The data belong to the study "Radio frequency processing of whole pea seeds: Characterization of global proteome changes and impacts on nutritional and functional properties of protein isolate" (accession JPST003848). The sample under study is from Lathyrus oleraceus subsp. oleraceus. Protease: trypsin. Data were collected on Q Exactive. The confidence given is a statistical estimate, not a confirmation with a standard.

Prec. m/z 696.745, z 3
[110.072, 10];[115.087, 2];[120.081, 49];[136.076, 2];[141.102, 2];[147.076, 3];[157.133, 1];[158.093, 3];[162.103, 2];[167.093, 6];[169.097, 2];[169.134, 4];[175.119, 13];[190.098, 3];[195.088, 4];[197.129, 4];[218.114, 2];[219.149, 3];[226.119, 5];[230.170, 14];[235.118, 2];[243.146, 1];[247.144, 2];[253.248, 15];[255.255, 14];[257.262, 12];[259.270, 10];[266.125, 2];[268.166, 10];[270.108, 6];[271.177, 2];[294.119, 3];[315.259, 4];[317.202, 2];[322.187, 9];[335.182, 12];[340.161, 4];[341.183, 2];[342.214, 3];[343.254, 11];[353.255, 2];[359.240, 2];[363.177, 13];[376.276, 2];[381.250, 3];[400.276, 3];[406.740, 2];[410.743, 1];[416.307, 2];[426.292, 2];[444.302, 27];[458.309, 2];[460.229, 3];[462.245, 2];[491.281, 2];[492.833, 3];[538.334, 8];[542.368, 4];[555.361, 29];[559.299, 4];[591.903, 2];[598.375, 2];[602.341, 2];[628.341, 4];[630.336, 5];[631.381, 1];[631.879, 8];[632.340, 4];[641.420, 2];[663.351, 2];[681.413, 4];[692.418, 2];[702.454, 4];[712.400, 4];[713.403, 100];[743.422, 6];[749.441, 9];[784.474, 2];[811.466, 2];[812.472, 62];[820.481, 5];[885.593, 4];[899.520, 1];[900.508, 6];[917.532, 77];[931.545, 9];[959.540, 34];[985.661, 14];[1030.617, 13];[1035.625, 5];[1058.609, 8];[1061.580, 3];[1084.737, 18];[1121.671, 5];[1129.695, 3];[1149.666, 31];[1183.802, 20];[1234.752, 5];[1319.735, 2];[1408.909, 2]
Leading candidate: unidentified